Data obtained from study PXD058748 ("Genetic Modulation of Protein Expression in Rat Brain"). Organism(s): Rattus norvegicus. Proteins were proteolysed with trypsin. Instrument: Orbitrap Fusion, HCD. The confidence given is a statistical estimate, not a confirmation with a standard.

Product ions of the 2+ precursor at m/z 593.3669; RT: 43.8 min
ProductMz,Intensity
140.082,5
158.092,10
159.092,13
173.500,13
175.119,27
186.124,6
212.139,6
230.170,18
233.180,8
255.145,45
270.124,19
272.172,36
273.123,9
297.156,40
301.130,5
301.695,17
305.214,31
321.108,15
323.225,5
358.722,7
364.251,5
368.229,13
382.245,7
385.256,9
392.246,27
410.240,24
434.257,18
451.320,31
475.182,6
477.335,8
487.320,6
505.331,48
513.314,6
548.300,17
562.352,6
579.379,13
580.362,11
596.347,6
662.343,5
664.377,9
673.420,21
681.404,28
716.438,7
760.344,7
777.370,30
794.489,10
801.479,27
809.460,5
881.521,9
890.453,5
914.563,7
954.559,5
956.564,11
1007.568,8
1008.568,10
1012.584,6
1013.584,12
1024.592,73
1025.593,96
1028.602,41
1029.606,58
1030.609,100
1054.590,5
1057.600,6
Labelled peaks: y1-17 158.092; y1 175.119; y2-17 255.145; y2 272.172; whole tag 305.214; a1 364.251; b1 392.246; internal PAIQ 410.240; a2 477.335; b2-18 487.320; b2 505.331; y4 513.314; y6-17 664.377; b4 673.420; y6 681.404; y7 794.489; b6 914.563
Leading candidate: [TMTpro]-SLPAIQPR (about even) or [TMTpro]-SLPAQIPR (about even)
Precursor neutral mass: 1184.719 Da